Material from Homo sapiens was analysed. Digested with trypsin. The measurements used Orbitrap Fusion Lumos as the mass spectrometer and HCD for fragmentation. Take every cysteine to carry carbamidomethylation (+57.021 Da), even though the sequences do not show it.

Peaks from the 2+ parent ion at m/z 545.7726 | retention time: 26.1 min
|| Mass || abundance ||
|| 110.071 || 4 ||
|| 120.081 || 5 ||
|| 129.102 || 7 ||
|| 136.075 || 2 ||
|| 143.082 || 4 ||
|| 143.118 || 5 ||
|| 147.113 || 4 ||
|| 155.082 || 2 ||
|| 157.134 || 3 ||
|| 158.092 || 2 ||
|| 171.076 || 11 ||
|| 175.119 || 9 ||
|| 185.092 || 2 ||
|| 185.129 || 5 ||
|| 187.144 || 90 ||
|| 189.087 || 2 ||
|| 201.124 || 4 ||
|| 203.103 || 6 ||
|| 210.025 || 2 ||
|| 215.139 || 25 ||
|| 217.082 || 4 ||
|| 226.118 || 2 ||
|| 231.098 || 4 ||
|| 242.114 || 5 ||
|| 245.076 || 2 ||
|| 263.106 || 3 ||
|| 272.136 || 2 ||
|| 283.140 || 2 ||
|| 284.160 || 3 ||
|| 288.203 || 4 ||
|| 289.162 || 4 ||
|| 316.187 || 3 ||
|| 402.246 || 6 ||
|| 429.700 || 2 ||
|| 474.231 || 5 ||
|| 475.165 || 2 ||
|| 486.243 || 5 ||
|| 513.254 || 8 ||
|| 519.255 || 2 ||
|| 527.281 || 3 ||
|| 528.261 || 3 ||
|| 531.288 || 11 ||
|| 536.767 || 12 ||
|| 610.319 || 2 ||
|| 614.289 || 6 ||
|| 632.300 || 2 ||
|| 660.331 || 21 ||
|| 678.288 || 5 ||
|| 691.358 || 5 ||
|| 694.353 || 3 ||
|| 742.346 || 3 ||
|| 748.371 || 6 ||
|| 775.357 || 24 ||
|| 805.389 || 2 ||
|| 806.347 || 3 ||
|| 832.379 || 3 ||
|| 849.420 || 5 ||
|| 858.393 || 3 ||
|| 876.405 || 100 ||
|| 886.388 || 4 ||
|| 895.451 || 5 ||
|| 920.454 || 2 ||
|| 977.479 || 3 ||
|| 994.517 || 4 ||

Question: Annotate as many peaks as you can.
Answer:
175.12 → y1 +R
289.16 → y2 +N
402.25 → y3 +I
531.29 → y4 +E
660.33 → y5 +E
775.36 → y6 +D
876.41 → y7 +T
215.14 → b2 +TL
316.19 → b3 +T
158.09 → y1-NH3
272.14 → y2-NH3
858.39 → y7-H2O
429.70 → y7-H2O 2+
486.24 → y8-H2O 2+
187.14 → a2
536.77 → precursor-H2O 2+
189.09 → int TD-CO
217.08 → int TD
245.08 → int DE
475.17 → int TDEE

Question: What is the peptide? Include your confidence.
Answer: TLTDEEINR
Assignment confidence: 99%